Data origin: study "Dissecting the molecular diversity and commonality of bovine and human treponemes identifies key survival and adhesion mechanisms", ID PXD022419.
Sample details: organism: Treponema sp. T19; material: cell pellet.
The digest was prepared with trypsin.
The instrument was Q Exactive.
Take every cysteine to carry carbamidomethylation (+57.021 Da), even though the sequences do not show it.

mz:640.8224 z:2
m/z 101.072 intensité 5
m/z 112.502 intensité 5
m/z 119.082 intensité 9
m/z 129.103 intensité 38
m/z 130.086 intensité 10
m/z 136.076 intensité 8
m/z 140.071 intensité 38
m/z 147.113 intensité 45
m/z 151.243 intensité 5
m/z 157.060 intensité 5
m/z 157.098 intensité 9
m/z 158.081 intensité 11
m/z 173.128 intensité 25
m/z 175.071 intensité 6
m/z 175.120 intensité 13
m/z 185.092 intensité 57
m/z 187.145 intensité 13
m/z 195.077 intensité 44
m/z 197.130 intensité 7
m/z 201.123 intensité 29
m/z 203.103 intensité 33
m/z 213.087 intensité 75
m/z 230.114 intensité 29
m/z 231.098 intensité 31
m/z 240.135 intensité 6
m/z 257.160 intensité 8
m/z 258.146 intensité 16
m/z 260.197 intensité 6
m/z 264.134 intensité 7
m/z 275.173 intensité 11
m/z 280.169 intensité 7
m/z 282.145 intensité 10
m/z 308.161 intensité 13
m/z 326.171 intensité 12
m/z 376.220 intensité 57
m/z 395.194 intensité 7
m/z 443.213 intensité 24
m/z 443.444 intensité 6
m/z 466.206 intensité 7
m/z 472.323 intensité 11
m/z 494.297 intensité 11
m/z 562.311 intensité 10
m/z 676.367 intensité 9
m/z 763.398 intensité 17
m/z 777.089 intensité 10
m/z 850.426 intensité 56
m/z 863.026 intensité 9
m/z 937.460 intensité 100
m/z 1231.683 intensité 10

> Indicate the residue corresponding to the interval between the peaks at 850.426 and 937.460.
That is a gap of 87.034, so it matches serine (S) (residue mass 87.032).

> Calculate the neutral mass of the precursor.
Evaluating 2 × (m/z − 1.00728) gives 1279.630 Da.

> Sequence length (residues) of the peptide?
A total of 12 residues.

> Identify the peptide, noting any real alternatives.
ETLSSSNSVTQK (almost certain)

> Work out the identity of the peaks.
imm. Q 101.072
y1-H2O 129.103
y1-NH3 130.086
y1 147.113
internal-SS-H2O 157.060
internal-LS-CO 173.128
internal-SS 175.071
internal-LS 201.123
a2 203.103
b2-H2O 213.087
internal-TQ 230.114
b2 231.098
y2-H2O 257.160
y2-NH3 258.146
y2 275.173
b3-H2O 326.171
y3 376.220
y5 562.311
y6 676.367
y7 763.398
y8 850.426
y9 937.460

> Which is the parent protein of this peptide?
Methyl-accepting chemotaxis protein (TPE_1382, S5ZMQ5, Treponema pedis), residues 201 to 212.